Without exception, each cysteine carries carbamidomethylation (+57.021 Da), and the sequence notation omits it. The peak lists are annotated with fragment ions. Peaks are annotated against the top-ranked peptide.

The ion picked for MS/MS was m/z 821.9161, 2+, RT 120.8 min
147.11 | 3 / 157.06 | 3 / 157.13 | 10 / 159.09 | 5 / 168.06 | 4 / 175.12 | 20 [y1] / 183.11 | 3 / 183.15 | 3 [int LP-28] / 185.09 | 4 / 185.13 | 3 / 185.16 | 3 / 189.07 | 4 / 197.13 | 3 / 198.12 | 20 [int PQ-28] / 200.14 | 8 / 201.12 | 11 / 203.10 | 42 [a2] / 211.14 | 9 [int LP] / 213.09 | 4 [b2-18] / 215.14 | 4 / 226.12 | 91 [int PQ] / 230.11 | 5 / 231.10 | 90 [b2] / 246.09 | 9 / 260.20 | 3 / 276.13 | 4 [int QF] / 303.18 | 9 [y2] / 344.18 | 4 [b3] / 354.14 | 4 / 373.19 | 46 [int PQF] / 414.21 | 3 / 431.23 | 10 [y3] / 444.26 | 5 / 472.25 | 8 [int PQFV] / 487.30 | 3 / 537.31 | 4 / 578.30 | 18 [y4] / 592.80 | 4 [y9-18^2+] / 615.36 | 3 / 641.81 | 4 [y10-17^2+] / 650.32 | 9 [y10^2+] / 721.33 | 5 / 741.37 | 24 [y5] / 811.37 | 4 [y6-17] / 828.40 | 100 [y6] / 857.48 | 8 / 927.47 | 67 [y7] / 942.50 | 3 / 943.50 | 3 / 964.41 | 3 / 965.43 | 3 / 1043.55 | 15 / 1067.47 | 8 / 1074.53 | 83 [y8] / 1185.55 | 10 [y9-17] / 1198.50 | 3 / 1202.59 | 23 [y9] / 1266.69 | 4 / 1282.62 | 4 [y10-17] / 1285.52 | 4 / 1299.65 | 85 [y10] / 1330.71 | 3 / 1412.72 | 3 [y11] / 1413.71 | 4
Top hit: TELPQFVSYFQQR
Confidence: 0.99
Chemical formula: C76H111N19O22; Monoisotopic mass: 1641.8151 Da; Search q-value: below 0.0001; Measured neutral mass: 1641.818 Da; Residues the ladder does not order: T1-E2

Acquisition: Organism: Homo sapiens. Experimental condition: material: primary meningeal cells; extract: tryptic digest, total proteome. Proteins were subjected to digestion with trypsin. Analysis was carried out on Q Exactive HF.